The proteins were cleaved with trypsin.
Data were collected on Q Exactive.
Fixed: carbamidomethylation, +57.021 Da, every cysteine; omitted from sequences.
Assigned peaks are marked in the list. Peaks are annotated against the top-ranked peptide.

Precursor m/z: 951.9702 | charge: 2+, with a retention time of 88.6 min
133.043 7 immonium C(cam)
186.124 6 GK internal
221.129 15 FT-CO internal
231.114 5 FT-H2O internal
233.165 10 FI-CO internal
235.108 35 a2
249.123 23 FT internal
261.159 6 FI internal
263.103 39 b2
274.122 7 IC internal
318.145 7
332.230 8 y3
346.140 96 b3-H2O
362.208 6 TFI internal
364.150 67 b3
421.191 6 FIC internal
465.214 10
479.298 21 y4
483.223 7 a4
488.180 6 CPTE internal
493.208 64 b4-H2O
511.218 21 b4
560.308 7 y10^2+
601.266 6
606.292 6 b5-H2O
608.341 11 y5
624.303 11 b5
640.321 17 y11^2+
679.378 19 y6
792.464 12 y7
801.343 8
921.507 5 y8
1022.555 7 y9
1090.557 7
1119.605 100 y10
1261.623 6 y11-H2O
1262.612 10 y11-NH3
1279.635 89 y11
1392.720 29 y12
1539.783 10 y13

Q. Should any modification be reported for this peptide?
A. Negative.

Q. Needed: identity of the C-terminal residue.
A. Lysine (K)

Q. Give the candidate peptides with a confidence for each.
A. DFTFICPTEIAEFGKK - 99%

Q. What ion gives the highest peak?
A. Identity of m/z 1119.605: y10 - the last 10 residues (PTEIAEFGKK), charge 1+.

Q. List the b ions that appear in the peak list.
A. b2, b3, b4 and b5.

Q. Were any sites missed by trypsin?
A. After K15; 1 in total.